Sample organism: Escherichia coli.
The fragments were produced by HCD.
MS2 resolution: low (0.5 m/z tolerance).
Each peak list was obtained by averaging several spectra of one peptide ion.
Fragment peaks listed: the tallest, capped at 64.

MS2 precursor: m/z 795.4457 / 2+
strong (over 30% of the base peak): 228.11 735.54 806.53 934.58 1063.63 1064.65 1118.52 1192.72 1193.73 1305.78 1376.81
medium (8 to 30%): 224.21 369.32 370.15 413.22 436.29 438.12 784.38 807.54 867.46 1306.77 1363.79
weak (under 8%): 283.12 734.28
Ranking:
1. NVALEEQAVEAVL[Label:13C(6)]AK [99%]
Calculated monoisotopic mass: 1588.8768 Da
Share of listed intensity explained: 75%
Backbone bonds with an ion: 8 of 14
Fragment annotation: 436.29 (y4); 735.54 (y7); 806.53 (y8); 934.58 (y9); 1063.63 (y10); 1192.72 (y11); 1305.78 (y12); 1376.81 (y13); 784.38 (b7); 807.54 (y8 M+1); 1064.65 (y10 M+1); 1193.73 (y11 M+1); 1306.77 (y12 M+1)